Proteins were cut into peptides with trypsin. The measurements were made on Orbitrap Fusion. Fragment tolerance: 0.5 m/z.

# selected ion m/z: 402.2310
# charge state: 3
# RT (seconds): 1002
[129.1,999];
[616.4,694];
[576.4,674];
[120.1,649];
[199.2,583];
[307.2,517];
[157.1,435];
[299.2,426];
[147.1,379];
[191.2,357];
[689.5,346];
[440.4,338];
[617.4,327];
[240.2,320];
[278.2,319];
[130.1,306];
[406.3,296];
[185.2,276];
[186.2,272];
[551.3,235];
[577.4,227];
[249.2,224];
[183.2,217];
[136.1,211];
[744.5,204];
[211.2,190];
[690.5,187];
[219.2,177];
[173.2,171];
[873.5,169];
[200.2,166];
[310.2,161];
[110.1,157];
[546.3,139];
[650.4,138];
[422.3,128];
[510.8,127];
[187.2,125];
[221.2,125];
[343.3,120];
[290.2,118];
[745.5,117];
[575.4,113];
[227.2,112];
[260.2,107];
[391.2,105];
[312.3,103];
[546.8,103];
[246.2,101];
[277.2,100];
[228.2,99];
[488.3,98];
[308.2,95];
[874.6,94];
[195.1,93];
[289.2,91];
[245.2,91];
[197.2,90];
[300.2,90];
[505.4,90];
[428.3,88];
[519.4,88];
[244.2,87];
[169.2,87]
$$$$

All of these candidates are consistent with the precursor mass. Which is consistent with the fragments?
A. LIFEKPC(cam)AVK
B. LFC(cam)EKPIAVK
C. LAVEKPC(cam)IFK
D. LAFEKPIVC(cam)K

D.

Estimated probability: 99%
Fragment ions:
immonium F: 120.1
y1-H2O: 129.1
y1: 147.1
a2: 157.1
b2: 185.2
y4^2+: 260.2
y2-H2O: 289.2
y2-NH3: 290.2
y2: 307.2
y3: 406.3
y8^2+: 510.8
y4: 519.4
y9^2+: 546.3
y5: 616.4
y5 isotope: 617.4
y6: 744.5
y6 isotope: 745.5
y7: 873.5
y7 isotope: 874.6